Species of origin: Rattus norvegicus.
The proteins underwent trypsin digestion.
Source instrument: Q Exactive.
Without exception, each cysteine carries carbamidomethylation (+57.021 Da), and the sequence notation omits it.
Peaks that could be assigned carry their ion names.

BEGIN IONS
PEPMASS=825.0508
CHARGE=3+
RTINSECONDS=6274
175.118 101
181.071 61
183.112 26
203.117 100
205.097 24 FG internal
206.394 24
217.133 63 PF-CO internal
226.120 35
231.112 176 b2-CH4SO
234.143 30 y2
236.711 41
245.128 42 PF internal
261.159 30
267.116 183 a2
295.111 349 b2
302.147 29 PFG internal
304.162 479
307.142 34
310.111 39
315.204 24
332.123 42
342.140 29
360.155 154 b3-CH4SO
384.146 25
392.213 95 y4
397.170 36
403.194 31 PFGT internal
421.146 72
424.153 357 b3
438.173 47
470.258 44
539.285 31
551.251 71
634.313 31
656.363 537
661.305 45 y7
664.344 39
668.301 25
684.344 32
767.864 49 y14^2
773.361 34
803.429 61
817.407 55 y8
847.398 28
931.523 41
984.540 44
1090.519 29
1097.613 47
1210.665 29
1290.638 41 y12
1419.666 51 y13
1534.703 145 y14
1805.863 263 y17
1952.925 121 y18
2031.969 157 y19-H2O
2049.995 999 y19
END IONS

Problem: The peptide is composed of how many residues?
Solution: Its length is 22 residues.

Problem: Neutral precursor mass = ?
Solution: 2472.131 Da, where the mass equals 3 times (m/z − 1.00728).

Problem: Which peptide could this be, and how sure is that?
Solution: M[+15.9949]FEPFGTIDECTVLRGPDGTSK
Probability correct: 0.99

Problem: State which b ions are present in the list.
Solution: b2 and b3.

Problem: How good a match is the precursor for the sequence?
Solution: Error in ppm: +0.2 (calculated m/z 825.0506).

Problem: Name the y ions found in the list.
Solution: y2, y4, y7, y8, y12, y13, y14, y17, y18 and y19.

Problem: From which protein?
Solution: CUGBP Elav-like family member 3 (Celf3, A0A8I6AGJ7), residues 114 to 135 (not unique: other genes encoding it, 1).